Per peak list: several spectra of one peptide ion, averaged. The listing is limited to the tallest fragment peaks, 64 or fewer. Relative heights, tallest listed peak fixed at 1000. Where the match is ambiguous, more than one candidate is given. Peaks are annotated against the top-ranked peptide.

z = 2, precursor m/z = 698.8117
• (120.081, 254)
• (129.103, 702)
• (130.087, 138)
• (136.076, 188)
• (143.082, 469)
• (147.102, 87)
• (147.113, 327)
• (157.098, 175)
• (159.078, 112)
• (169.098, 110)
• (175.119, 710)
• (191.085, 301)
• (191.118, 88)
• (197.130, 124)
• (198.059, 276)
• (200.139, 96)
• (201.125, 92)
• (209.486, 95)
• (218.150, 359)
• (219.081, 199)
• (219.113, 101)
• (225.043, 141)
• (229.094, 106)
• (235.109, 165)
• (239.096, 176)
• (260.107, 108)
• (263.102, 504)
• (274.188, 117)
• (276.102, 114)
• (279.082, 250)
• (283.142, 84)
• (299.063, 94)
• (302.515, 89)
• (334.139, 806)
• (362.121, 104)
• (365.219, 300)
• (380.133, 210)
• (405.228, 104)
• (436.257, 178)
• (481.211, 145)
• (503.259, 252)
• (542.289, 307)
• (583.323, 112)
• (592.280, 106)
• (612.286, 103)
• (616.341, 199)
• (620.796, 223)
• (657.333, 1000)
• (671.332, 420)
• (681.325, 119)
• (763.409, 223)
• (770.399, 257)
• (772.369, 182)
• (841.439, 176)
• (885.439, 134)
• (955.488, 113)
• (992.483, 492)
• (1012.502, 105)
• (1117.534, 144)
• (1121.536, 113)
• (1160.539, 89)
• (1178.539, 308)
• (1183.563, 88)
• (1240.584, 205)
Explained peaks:
y1 +R 175.119
y4 +AQE 503.259
y5 +I 616.341
y6 +F 763.409
y9 +GGD 992.483
y10 +E 1121.536
y11 +G 1178.539
b2 +SM 219.081
b3 +G 276.102
y11-H2O 1160.539
a2 191.085
F immonium 120.081
Call: SMGEGGDFIAQER (prob. 99%)
Elemental formula: C57H89N17O22S
Theoretical neutral mass: 1395.6089 Da
Matched intensity: 23%
Organism: Escherichia coli

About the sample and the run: The material is from Escherichia coli. Fragmentation: HCD.